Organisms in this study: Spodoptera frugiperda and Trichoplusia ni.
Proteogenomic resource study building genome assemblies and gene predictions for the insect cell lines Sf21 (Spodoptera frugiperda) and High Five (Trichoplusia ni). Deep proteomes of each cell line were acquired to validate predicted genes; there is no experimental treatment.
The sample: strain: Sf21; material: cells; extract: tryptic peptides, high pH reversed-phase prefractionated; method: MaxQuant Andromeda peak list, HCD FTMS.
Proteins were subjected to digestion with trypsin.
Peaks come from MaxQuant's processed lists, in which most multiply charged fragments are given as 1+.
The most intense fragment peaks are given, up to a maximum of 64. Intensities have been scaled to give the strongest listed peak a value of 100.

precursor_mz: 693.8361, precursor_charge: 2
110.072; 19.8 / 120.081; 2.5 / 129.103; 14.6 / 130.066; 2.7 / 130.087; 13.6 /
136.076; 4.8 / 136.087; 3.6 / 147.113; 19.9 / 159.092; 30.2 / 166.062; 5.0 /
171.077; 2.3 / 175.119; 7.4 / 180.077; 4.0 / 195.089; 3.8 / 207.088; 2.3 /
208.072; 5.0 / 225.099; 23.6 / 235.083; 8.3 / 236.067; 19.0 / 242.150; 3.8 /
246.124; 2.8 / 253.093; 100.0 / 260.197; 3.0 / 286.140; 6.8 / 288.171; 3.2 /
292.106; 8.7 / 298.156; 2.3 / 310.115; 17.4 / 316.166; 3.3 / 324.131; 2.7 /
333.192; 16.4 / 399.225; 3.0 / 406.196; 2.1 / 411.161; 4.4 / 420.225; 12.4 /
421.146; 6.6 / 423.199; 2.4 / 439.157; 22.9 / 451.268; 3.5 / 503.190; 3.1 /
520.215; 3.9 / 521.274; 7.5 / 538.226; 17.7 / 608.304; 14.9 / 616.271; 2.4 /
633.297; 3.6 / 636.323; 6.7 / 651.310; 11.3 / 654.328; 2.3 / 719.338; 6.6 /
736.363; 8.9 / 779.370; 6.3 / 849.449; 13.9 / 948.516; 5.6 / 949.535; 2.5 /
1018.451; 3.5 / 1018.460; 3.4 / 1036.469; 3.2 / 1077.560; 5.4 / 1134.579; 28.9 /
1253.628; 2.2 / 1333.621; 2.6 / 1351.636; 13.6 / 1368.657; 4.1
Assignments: [(147.11, "y1"), (333.19, "y2"), (420.23, "y3"), (521.27, "y4"), (608.30, "y5"), (736.36, "y6"), (849.45, "y7"), (948.52, "y8"), (1077.56, "y9"), (1134.58, "y10"), (636.32, "y11++"), (253.09, "b2"), (310.12, "b3"), (439.16, "b4"), (538.23, "b5"), (651.31, "b6"), (779.37, "b7"), (129.10, "y1-H2O"), (130.09, "y1-NH3"), (316.17, "y2-NH3"), (719.34, "y6-NH3"), (1253.63, "y11-H2O"), (235.08, "b2-H2O"), (292.11, "b3-H2O"), (421.15, "b4-H2O"), (520.22, "b5-H2O"), (633.30, "b6-H2O"), (1036.47, "b10-H2O"), (225.10, "a2"), (411.16, "a4"), (195.09, "int(HG)"), (242.15, "int(IQ)"), (286.14, "int(GEV)"), (324.13, "int(HGE)"), (399.23, "int(GEVI)"), (423.20, "int(HGEV)"), (110.07, "imm H"), (159.09, "imm W")]
ID: DHGEVIQSTSWK
Match confidence: very strong, 99%
Error: +0.1 ppm; Matched intensity: 81%; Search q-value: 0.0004; Observed mass: 1385.658 Da; Stretches of unproven order: none